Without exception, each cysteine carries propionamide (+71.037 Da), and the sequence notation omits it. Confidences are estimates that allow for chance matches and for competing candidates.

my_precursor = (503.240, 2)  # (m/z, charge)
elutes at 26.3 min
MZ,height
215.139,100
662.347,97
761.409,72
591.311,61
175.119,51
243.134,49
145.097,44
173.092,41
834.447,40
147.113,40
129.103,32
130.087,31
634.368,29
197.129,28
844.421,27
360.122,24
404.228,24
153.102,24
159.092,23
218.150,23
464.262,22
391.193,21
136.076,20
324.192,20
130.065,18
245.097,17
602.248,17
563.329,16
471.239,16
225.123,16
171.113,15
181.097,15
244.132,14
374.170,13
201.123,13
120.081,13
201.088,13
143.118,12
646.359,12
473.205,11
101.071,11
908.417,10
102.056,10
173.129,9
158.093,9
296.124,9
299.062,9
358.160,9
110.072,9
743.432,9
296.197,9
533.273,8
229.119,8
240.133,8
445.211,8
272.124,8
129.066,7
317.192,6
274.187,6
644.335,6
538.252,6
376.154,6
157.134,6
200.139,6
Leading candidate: PM[+15.9949]DIEWAK
Conf.: 99%
Modifications: oxidation on M2
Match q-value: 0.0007
Neutral mass: 1004.465 Da
Stretches of unproven order: none
Identified fragments: 102.056 = E immonium, 129.103 = y_1-H2O, 130.087 = y_1-NH3, 147.113 = y_1, 159.092 = W immonium, 181.097 = b_2-CH4SO, 200.139 = y_2-H2O, 201.123 = y_2-NH3, 218.150 = y_2, 245.097 = b_2, 296.124 = b_3-CH4SO, 360.122 = b_3, 404.228 = y_3, 445.211 = a_4, 471.239 = prec-CH4SO++, 473.205 = b_4, 533.273 = y_4, 538.252 = b_5-CH4SO, 602.248 = b_5, 646.359 = y_5, 844.421 = y_7-CH4SO, 908.417 = y_7

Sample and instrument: Cleaved with trypsin. Note that the instrument was Q Exactive.